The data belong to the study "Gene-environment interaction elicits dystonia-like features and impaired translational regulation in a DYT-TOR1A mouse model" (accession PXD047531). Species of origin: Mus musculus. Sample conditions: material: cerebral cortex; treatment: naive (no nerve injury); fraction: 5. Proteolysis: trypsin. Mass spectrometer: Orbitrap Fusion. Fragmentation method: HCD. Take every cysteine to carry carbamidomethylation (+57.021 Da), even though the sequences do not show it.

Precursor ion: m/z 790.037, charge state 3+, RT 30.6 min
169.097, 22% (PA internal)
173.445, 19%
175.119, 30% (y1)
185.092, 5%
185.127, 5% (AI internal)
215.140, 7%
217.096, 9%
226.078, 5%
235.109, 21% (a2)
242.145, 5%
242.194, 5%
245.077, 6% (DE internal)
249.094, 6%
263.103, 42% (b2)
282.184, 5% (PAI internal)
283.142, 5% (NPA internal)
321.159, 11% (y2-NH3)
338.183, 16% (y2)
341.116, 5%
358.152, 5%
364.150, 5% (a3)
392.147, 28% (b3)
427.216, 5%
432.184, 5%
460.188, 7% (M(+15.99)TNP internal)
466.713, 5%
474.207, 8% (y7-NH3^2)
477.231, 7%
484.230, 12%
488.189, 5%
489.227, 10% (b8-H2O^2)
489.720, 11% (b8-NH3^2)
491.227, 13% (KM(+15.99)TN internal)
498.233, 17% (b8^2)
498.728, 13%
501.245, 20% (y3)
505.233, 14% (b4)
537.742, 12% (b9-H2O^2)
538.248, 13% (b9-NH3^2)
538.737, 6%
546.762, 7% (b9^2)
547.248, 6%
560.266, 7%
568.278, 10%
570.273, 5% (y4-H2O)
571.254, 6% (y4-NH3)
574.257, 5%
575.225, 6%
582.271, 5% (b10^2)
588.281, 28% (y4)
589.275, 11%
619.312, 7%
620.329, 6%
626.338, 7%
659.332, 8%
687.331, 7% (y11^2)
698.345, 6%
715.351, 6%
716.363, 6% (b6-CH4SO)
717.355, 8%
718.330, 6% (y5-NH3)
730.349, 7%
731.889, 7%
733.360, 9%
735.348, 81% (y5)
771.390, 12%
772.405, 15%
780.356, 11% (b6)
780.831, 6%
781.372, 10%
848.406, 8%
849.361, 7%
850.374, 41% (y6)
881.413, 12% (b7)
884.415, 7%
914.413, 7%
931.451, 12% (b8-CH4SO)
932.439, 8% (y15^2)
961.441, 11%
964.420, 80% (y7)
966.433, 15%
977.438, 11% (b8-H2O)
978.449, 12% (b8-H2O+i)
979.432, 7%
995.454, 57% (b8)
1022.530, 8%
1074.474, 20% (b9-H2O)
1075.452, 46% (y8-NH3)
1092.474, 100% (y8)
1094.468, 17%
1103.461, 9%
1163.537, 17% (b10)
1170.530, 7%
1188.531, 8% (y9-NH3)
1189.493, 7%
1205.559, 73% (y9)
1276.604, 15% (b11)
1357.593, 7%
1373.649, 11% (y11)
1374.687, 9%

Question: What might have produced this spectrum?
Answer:
1. FDELKM(+15.99)TNPAIQNDFSYYR	0.99

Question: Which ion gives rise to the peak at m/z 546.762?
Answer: The peak at m/z 546.762 belongs to b9^2, i.e. the first 9 residues (FDELKMTNP), charge 2+.